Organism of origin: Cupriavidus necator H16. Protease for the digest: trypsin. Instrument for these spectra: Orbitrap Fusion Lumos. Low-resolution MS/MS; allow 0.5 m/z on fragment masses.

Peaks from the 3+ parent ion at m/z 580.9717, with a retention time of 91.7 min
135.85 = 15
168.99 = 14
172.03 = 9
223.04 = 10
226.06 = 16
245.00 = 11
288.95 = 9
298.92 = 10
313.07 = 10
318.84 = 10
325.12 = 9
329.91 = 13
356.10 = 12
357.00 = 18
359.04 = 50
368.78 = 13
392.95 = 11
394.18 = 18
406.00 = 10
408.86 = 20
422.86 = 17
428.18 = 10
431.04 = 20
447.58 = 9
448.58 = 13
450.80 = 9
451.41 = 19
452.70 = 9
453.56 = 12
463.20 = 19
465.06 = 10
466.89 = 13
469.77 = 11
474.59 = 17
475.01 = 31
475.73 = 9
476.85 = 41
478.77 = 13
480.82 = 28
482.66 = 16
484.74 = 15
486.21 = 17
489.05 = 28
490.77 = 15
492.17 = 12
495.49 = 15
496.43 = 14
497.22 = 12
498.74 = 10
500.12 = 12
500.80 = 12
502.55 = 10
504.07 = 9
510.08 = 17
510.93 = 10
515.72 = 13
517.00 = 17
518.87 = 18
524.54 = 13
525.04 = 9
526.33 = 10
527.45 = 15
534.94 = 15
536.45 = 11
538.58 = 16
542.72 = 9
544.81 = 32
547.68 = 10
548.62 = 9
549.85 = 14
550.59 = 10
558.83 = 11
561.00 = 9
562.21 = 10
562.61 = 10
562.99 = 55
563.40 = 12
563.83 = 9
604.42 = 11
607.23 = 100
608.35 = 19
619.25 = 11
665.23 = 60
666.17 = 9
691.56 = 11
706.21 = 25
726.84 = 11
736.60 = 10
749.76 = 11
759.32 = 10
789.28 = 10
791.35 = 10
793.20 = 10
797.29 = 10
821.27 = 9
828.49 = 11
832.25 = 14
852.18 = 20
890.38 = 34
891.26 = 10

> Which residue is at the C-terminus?
R, arginine.

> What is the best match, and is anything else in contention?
{"RFFGVPM[Oxidation]PGAPAPGAPR": "highly likely, 95%"}

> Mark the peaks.
607.23 [b5] | 665.23 [y7] | 890.38 [y10] | 475.01 [b8^2+] | 608.35 [b5 iso1] | 368.78 [y8^2+] | 891.26 [y10 iso1] | 793.20 [y9 or y16^2+] | 666.17 [y7 iso1]

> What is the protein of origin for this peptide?
Probable periplasmic serine endoprotease DegP-like (H16_A2560, Q0K8M8), residues 80 to 96.

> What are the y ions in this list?
y7, y8 and y10.

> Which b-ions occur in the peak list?
b5 and b8.